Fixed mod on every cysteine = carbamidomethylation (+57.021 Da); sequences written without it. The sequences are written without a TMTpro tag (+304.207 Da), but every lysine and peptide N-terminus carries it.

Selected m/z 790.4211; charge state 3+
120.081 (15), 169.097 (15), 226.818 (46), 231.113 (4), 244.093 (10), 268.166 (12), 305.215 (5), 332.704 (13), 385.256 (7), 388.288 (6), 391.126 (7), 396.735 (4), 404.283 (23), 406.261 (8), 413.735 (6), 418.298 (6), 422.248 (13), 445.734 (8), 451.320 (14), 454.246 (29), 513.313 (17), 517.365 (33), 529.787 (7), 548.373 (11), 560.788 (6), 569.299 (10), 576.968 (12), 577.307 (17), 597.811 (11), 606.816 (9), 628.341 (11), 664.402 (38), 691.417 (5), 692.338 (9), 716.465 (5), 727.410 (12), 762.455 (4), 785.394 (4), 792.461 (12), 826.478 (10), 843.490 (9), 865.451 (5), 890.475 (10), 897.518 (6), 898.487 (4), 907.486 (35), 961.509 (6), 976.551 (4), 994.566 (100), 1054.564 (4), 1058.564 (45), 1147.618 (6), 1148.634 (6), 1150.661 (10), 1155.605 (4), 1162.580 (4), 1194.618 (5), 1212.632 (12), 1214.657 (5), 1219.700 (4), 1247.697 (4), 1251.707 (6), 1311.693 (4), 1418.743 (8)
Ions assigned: 577.307: y5 | 692.338: y6 | 890.475: y8 | 961.509: y9 | 1058.564: y10 | 529.787: y10^2+ | 1214.657: y12 | 404.283: b1 | 517.365: b2 | 664.402: b3 | 792.461: b4 | 907.486: b5 | 1054.564: b6 | 1155.605: b7 | 1212.632: b8 | 1311.693: b9 | 513.313: y5-CH4SO | 628.341: y6-CH4SO | 727.410: y7-CH4SO | 826.478: y8-CH4SO | 897.518: y9-CH4SO | 994.566: y10-CH4SO | 1150.661: y12-CH4SO | 1251.707: y13-CH4SO | 843.490: b5-CH4SO | 1148.634: b8-CH4SO | 1194.618: b8-H2O | 1247.697: b9-CH4SO | 268.166: internal VPA | 391.126: internal M[Oxidation]QD | 120.081: F immonium | 305.215: intact tag
Assignment: VLM[Oxidation]QDFTGVPAVVDLAAM[Oxidation]R (confident)
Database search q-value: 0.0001
Organism: Bdellovibrio bacteriovorus
Measured neutral mass: 2368.241 Da

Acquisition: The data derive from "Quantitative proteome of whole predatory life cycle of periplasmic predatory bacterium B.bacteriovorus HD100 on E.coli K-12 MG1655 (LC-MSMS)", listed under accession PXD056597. Organism(s): Bdellovibrio bacteriovorus HD100. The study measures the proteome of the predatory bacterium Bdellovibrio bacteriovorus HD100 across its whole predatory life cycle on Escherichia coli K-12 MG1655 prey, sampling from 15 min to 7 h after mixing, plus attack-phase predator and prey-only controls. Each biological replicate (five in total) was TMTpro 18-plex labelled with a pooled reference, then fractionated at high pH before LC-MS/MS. Experimental condition: strain: HD100 and K-12 MG1655; material: cell pellet; genotype: wild type; medium: Ca/HEPES buffer. Peptides were generated by digestion with trypsin. MS used: Orbitrap Fusion Lumos.